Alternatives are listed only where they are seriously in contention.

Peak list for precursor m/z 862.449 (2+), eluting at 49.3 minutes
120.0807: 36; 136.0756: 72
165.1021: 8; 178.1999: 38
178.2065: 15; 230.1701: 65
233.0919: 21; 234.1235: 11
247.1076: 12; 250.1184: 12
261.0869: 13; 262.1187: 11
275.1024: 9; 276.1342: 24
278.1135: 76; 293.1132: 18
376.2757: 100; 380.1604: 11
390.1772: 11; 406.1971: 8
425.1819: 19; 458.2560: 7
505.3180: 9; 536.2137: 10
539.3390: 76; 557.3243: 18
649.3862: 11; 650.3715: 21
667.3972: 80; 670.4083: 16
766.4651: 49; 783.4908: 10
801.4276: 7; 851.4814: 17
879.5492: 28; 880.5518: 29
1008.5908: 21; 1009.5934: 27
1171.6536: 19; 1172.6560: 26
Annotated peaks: 376.2757: y_1 +K(tmt), 539.3390: y_2 +Y, 667.3972: y_3 +Q, 766.4651: y_4 +V, 879.5492: y_5 +L, 1008.5908: y_6 +E, 1171.6536: y_7 +Y, 278.1135: b_2 +YN, 425.1819: b_3 +F, 649.3862: y_3-18, 261.0869: b_2-17, 536.2137: b_4-17, 250.1184: a_2, 234.1235: NF-28 internal, 262.1187: NF internal, 275.1024: YE-18 internal, 276.1342: FQ internal, 293.1132: YE internal, 390.1772: NFQ internal, 406.1971: YEL internal, 120.0807: immonium F, 136.0756: immonium Y, 230.1701: tag ion, 880.5518: y_5 13C, 1009.5934: y_6 13C, 1172.6560: y_7 13C
First choice: YNFQYELVQYK(tmt) [near certain, 99%]
Modifications: a TMT 6/10/11-plex tag on K11
Formula: C80[13C]4H119N16[15N]O22
Monoisotopic mass: 1722.8820 Da
Share of listed intensity explained: 80%
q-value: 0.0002
Species: Mus musculus
Precursor neutral mass: 1722.883 Da
Stretches of unproven order: Y1-N2

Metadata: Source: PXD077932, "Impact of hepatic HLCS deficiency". Sample organism: Mus musculus. Sample conditions: run type: fraction series; material: liver; genotype: Hlcs floxed; time: 24 h fasted; tmt mix: eGFP-injected control and iCre-injected Hlcs liver knockout; fraction: 1. Proteolysis was carried out with trypsin. How were the spectra acquired? On Orbitrap Fusion Lumos, using HCD.